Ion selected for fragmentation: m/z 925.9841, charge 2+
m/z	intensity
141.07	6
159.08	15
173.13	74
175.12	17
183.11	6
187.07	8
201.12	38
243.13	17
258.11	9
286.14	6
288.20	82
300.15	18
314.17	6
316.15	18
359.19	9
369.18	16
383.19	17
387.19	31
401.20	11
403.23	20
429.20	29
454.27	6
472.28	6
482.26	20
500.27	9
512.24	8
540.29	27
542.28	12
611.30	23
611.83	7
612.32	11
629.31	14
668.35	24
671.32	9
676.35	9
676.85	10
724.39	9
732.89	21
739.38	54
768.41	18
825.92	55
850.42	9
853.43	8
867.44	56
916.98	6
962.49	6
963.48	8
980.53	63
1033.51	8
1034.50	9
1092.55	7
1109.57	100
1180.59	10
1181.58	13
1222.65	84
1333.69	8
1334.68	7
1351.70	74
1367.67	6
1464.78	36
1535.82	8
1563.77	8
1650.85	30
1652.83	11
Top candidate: TVN(+0.98)ALEIELQAQHN(+0.98)LR [near certain, 99%]
PTMs: deamidation on N3 and deamidation on N14
Elemental formula: C79H131N23O28
Calculated monoisotopic mass: 1849.9534 Da
Precursor mass error: +0.1 ppm
Share of listed intensity explained: 88%
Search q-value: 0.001
Order not fixed by the main ion series: T1-V2
Annotation:
1109.57  y9
1222.65  y10
288.20  y2
1351.70  y11
173.13  a2
980.53  y8
867.44  y7
825.92  y14 2+
739.38  y6
201.12  b2
1464.78  y12
387.19  b4
1650.85  y14
429.20  int(N(+0.98)ALE)
540.29  y4
668.35  y5
611.30  b6-H2O
732.89  y12 2+
403.23  y3
482.26  b5-H2O
768.41  y13 2+
300.15  int(N(+0.98)AL)
316.15  b3
175.12  y1
243.13  int(LE)
369.18  b4-H2O
159.08  int(N(+0.98)A-CO)
629.31  b6
676.85  y11 2+ iso1
724.39  b7-H2O
850.42  y7-NH3
500.27  b5
676.35  y11 2+
359.19  a4
187.07  int(N(+0.98)A)
853.43  b8-H2O
1563.77  b14
1333.69  y11-H2O
1535.82  y13
1092.55  y9-NH3
611.83  y10 2+
1334.68  y11-NH3
916.98  p-H2O 2+
472.28  a5
183.11  b2-H2O
286.14  int(VN(+0.98)A)
314.17  int(ALE)

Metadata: The sample was obtained from Homo sapiens. Digestion was done with trypsin. Fragmentation: HCD; instrument: Q Exactive.